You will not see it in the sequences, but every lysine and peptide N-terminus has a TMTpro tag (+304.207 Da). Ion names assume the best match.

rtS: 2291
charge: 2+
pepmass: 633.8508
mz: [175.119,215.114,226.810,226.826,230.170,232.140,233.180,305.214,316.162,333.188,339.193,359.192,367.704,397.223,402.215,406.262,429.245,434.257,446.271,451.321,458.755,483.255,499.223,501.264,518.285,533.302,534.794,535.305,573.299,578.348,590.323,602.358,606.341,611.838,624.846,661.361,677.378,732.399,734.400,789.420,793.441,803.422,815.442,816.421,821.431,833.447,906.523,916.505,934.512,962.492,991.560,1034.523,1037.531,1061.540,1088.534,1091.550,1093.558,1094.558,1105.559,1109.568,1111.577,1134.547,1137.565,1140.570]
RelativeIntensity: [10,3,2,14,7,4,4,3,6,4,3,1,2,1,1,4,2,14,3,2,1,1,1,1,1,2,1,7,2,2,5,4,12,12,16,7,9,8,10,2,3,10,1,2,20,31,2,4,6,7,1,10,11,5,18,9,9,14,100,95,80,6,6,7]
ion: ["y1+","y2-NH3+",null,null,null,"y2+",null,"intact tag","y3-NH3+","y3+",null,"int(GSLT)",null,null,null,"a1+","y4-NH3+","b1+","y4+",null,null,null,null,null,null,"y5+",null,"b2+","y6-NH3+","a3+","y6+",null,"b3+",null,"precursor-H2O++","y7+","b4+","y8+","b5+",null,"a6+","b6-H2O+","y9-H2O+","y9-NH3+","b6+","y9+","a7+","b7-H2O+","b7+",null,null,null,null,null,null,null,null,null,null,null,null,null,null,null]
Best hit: ETAAGSLTGR (very high)
Calculated mass: 1265.6900 Da
Mass error: -2.3 ppm
Intensity explained: 32%
Backbone bonds with an ion: 9 of 9
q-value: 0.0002
Stretches of unproven order: none

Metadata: The protease here was trypsin. Source instrument: Orbitrap Fusion Lumos.